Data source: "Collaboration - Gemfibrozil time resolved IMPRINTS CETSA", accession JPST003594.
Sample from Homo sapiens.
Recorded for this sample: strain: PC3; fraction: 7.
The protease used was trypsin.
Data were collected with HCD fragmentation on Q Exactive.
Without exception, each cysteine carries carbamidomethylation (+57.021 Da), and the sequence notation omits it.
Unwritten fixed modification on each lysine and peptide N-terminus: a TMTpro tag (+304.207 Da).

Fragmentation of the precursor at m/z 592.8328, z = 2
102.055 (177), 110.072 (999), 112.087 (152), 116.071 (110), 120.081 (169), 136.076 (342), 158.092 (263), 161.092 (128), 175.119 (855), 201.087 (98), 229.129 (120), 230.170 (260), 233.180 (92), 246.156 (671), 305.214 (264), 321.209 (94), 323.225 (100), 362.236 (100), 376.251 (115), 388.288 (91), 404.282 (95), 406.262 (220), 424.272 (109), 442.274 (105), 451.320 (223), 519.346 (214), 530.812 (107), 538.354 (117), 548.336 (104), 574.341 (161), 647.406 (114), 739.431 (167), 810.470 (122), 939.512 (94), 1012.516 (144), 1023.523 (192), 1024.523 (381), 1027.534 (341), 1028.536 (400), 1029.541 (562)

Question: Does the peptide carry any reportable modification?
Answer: Negative.

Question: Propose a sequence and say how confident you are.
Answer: TIYGAEAR, probability 99%

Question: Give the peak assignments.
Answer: 102.06 imm. E, 112.09 imm. R-NH3, 136.08 imm. Y, 158.09 y1-NH3, 175.12 y1, 229.13 y2-NH3, 246.16 y2, 305.21 intact tag, 406.26 b1, 519.35 b2, 739.43 b4, 810.47 b5, 939.51 b6